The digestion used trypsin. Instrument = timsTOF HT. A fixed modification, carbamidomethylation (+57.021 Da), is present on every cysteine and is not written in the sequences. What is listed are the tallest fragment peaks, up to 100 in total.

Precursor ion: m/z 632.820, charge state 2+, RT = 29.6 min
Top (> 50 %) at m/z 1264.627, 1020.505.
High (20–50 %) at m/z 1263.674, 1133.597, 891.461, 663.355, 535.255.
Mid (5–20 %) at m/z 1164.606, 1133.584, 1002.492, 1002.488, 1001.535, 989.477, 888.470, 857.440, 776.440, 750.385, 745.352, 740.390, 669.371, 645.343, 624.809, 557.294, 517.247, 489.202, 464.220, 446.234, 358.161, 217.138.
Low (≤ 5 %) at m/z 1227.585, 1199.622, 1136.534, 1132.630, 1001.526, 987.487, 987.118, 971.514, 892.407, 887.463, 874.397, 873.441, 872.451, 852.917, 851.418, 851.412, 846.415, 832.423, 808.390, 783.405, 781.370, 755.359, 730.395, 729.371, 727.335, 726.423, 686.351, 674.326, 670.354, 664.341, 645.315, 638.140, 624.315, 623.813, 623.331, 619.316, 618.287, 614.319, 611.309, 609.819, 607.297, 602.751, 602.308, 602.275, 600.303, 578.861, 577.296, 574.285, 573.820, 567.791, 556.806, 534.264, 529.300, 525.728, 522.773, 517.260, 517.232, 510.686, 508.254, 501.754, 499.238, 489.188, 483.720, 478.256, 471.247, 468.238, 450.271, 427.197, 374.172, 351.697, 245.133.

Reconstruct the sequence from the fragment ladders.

Precursor m/z = 632.820, charge = 2+, neutral mass = 1263.625 Da.

The y series is read from the C-terminus and starts from water plus a proton (19.018):
y? 464.220: +445.202 = unidentified residues
y? 535.255: +71.035 = A
y? 663.355: +128.100 = K
y? 776.440: +113.085 = L/I
y? 891.461: +115.021 = D
y? 1020.505: +129.044 = E
y? 1133.584: +113.079 = L/I
Last y ion to MH+: 131.05 = M

b ladder, starting at 1.007 for a proton, read from the N-terminus:
b2 245.133: +244.126 = a gap consistent with F + P, or L/I + M
b3 374.172: +129.039 = E
b4 489.202: +115.030 = D
b5 602.275: +113.073 = L/I
b? 989.477: +387.202 = unidentified residues
(MH+ - H2O) less the final b ion: 257.15 = a gap consistent with E + K, or R + T

b 989.477 plus y 464.220 differs from the neutral mass plus two protons by 188.06 = a gap consistent with G + M

Reading, N- to C-terminus: MLEDLKA<188.06><257.15> (unresolved stretches are given as masses). I and L are not distinguished.

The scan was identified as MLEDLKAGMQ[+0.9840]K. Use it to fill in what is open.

188.06 = GM (calculated 188.062)
257.15 = Q[+0.9840]K (calculated 257.138)
Total: 1263.620 Da calculated, 1263.625 Da from the precursor.

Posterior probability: 98%
Fragment matches: [(217.138, "a2"), (245.133, "b2"), (358.161, "int. LED"), (374.172, "b3"), (446.234, "y8++"), (464.220, "y4"), (471.247, "int. LEDL"), (489.202, "b4"), (501.754, "y9-H2O++"), (535.255, "y5"), (602.275, "b5"), (623.813, "parent-H2O++"), (624.315, "parent-NH3++"), (663.355, "y6"), (730.395, "b6"), (776.440, "y7"), (783.405, "b7-H2O"), (873.441, "y8-H2O"), (891.461, "y8"), (989.477, "b9"), (1002.492, "y9-H2O"), (1020.505, "y9"), (1133.584, "y10"), (1264.627, "parent")]